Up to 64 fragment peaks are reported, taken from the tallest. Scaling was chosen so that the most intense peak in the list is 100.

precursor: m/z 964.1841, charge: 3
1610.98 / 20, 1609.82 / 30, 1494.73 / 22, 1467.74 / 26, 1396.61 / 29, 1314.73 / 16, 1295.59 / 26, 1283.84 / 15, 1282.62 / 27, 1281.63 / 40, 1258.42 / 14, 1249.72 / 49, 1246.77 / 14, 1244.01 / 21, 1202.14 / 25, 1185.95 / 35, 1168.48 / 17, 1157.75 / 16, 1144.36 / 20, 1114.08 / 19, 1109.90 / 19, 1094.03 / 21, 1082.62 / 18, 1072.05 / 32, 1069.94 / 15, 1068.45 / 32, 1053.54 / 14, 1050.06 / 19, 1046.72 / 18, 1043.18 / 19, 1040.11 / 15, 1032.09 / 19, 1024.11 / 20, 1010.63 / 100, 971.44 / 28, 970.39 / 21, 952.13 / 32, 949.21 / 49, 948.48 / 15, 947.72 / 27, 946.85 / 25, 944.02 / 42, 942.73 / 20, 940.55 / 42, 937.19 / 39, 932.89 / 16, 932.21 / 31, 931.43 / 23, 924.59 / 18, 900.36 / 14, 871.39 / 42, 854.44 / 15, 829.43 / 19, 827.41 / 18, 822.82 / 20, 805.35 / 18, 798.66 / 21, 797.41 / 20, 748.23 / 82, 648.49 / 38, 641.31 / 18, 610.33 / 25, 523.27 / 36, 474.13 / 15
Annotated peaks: 523.27 -> y_2, 610.33 -> y_3, 871.39 -> y_5, 970.39 -> y_6, 1281.63 -> y_9, 641.31 -> y_9++, 1396.61 -> y_10, 1467.74 -> y_11, 798.66 -> y_12++, 827.41 -> b_6, 940.55 -> b_7, 1068.45 -> b_8, 648.49 -> b_10++, 1494.73 -> b_12, 748.23 -> b_12++, 1609.82 -> b_13, 805.35 -> b_13++, 1010.63 -> b_17++, 1258.42 -> b_21++, 952.13 -> b_16-H2O++, 854.44 -> y_5-NH3 or b_14++, 1295.59 -> b_10 or y_21++, 1282.62 -> y_9 13C, 1610.98 -> b_13 13C
Best hit: [TMT6plex]-ASENPVLQNIQADPTIVC[Carbamidomethyl]TSFK[TMT6plex] - 99%
Chemical formula: C121[13C]8H210N30[15N]2O40S
Mass error: -0.2 ppm
Share of listed intensity explained: 46%
Bond coverage: 12 of 21
Protein: Peptidylprolyl isomerase domain and WD repeat-containing protein 1 (PPWD1, Q96BP3)
Position in protein: 423-444
Organism: Homo sapiens
Precursor neutral mass: 2889.530 Da
Order not shown by the fragments: A1-V6, N9-I10, P14-I16, C18-T19

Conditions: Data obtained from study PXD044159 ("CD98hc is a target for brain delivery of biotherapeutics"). The sample was prepared from Homo sapiens. Cleaved with trypsin. Run on Orbitrap Fusion, fragmented with CID. Fragments were measured at unit resolution, so match them within 0.5 m/z.